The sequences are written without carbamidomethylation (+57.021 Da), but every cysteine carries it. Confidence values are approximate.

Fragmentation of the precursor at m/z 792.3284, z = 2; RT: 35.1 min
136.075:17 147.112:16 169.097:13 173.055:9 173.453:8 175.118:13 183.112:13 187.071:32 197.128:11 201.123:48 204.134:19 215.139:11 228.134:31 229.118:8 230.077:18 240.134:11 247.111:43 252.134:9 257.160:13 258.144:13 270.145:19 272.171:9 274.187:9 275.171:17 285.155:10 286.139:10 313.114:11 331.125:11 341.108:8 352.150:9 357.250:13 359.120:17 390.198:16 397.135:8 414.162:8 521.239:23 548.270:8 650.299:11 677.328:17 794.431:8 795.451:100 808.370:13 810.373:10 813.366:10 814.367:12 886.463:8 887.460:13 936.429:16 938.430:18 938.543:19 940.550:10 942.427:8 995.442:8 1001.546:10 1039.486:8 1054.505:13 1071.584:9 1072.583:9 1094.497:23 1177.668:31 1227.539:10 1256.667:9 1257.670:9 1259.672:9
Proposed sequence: GDGEMGTGAMGVMDQK
Assignment confidence: near certain, 99%
Competing matches: n/a
Mods: none
Matched intensity: 23%
Bond coverage: 11 of 15
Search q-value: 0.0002
Source protein: Fe(2+) transporter FeoB (feoB, Q8XED4)
Residues: 642-657
Residues whose order the peaks leave open: G1-D2, G6-T7, G8-A9, G11-V12
Explained peaks: 1094.497 [y11+]; 521.239 [y4+]; 230.077 [b3+]; 275.171 [y2+]; 677.328 [y6+]; 359.120 [b4+]; 936.429 [y9+]; 390.198 [y3+]; 147.112 [y1+]; 257.160 [y2-H2O+]; 808.370 [y7+]; 258.144 [y2-NH3+]; 331.125 [a4+]; 173.055 [b2+]; 341.108 [b4-H2O+]

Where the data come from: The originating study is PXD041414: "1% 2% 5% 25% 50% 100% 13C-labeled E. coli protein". The sample under study is from Escherichia coli. Experimental condition: material: cells; medium: M9 minimal medium with glucose; extract: TCA-acetone protein extract, FASP tryptic digest; treatment: 13C-glucose labelling; dose: 5% 13C atom abundance. Proteolysis was carried out with trypsin. Note that the data were acquired on Orbitrap Fusion with HCD fragmentation.